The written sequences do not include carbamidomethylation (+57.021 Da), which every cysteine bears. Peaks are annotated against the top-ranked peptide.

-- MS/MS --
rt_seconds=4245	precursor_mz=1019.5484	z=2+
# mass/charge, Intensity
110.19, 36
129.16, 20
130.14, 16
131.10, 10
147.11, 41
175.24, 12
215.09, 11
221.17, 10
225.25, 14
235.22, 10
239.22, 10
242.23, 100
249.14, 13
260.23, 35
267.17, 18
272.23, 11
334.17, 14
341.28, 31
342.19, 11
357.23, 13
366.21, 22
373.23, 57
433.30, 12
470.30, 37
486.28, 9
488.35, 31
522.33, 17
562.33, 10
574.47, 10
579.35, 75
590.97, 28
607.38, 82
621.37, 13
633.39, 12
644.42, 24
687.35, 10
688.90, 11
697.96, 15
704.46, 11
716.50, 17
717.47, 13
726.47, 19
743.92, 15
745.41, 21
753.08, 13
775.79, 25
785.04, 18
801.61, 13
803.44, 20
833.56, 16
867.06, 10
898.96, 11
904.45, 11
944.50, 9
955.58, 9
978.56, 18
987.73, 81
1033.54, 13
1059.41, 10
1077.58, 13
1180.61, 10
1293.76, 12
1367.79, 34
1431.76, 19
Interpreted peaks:
110.19  imm. H
129.16  y1-H2O
147.11  y1
225.25  b2-NH3
242.23  b2
260.23  y2
341.28  b3
373.23  y3
470.30  b4
488.35  y4
579.35  a5
590.97  b10^2
607.38  b5
644.42  y6
687.35  b6-NH3
697.96  b12^2
704.46  b6
716.50  y13^2
726.47  b13^2
745.41  y7
785.04  y14^2
803.44  b7
833.56  b15^2
898.96  y16^2
904.45  b8
1033.54  b9
1180.61  b10
1293.76  b11
1431.76  y13
Call: IQVEHPVTEM[Oxidation]ITGVDLIK
Probability correct: 99%
Modifications: oxidation on M10
Elemental formula: C90H152N22O29S
Precursor error: +0.3 ppm
Backbone bonds with an ion: 16 of 17
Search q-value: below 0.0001
Neutral mass: 2037.082 Da

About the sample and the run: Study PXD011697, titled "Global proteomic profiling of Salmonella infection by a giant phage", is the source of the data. The sample analysed here came from Salmonella phage SPN3US. Experimental condition: material: cells; medium: M9CA medium with glucose. Protease used: trypsin. The instrument used was Orbitrap Fusion Lumos. MS2 resolution: low (0.5 m/z tolerance).